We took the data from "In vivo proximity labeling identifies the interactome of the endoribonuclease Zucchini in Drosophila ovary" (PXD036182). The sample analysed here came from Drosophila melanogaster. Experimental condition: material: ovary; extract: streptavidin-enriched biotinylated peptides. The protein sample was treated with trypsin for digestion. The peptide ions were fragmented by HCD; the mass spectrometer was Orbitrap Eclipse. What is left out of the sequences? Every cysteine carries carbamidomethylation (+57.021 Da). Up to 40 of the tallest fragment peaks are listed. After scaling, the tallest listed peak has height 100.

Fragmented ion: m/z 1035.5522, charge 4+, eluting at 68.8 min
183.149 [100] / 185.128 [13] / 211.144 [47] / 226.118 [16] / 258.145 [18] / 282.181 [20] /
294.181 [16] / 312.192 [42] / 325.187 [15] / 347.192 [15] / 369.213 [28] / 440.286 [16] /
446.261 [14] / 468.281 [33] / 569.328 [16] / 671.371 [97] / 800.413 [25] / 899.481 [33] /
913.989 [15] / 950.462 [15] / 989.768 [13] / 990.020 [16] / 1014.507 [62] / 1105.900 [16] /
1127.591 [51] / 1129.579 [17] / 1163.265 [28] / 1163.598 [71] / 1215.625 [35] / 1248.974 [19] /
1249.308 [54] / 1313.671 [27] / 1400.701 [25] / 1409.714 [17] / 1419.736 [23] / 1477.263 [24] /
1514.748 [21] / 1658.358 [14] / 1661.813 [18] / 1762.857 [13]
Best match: LAPITGVTAYTVNPGITRTTLVHTFNSWLDVEPQVAEK (confidence 0.99)
Chemical formula: C188H296N48O57
Precursor error: +1.4 ppm
Matched intensity: 88%
Protein's organism: Drosophila melanogaster
Residues the ladder does not order: L1-A2, T5-V7, Y10-N13, P14-V22, P33-Q34, A36-K38
Explained peaks:
183.149 [100] <int. PI-CO> / 185.128 [13] <b2> / 211.144 [47] <int. PI> / 226.118 [16] <int. PQ> / 258.145 [18] <y2-H2O> / 282.181 [20] <b3> /
294.181 [16] <int. PIT-H2O> / 312.192 [42] <int. PIT> / 325.187 [15] <int. PQV> / 347.192 [15] <y3> / 369.213 [28] <int. PITG> / 440.286 [16] <n/a> /
446.261 [14] <y4> / 468.281 [33] <int. PITGV> / 569.328 [16] <int. PITGVT> / 671.371 [97] <y6> / 800.413 [25] <y7> / 899.481 [33] <y8> /
913.989 [15] <n/a> / 950.462 [15] <y16²⁺> / 989.768 [13] <n/a> / 990.020 [16] <n/a> / 1014.507 [62] <y9> / 1105.900 [16] <y29³⁺> /
1127.591 [51] <y10> / 1129.579 [17] <y30³⁺> / 1163.265 [28] <y31³⁺> / 1163.598 [71] <y31³⁺ isotope> / 1215.625 [35] <n/a> / 1248.974 [19] <y34³⁺> /
1249.308 [54] <y34³⁺ isotope> / 1313.671 [27] <y11> / 1400.701 [25] <y12> / 1409.714 [17] <n/a> / 1419.736 [23] <y25²⁺> / 1477.263 [24] <n/a> /
1514.748 [21] <y13> / 1658.358 [14] <y29²⁺> / 1661.813 [18] <y14> / 1762.857 [13] <y15>